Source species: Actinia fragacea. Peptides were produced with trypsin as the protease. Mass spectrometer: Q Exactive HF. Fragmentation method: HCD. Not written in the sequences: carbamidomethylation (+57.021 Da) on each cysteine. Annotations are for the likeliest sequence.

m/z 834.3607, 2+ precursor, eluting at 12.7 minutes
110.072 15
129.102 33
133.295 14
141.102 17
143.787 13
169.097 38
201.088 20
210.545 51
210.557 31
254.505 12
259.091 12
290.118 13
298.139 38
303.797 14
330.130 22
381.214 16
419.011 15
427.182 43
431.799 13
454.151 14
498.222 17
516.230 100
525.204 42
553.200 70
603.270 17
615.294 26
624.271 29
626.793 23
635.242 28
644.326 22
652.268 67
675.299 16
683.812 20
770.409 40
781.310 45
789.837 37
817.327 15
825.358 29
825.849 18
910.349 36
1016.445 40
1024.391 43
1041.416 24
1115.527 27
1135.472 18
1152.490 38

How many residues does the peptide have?
15 residues in total.

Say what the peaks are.
516.230 -> y5+; 644.326 -> y6+ +K; 1016.445 -> y9+ +EEN; 1115.527 -> y10+ +V; 626.793 -> y11++ +H; 683.812 -> y12++ +N; 553.200 -> b5+; 652.268 -> b6+ +V; 781.310 -> b7+ +E; 910.349 -> b8+ +E; 1024.391 -> b9+ +N; 1152.490 -> b10+ +K; 789.837 -> b14++; 201.088 -> y2-H2O+; 330.130 -> y3-H2O+; 498.222 -> y5-H2O+; 675.299 -> y12-NH3++; 635.242 -> b6-NH3+; 1135.472 -> b10-NH3+; 525.204 -> a5+; 624.271 -> a6+; 825.358 -> precursor-H2O++; 825.849 -> precursor-NH3++; 141.102 -> internal-PA-CO; 169.097 -> internal-PA; 259.091 -> internal-EE; 298.139 -> internal-PAE; 427.182 -> internal-PAEE; 110.072 -> Imm-H

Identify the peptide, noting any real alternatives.
GDENHVEENKPAEEA (0.99)

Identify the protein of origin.
Failed axon connections homolog (LOC116292858, A0A6P8HM51, Actinia tenebrosa), residues 22 to 36.

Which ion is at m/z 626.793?
The ion at m/z 626.793 is y11++, corresponding to the last 11 residues (HVEENKPAEEA), charge 2+.

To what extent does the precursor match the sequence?
Calculated m/z 834.3608 implies an error of -0.1 ppm.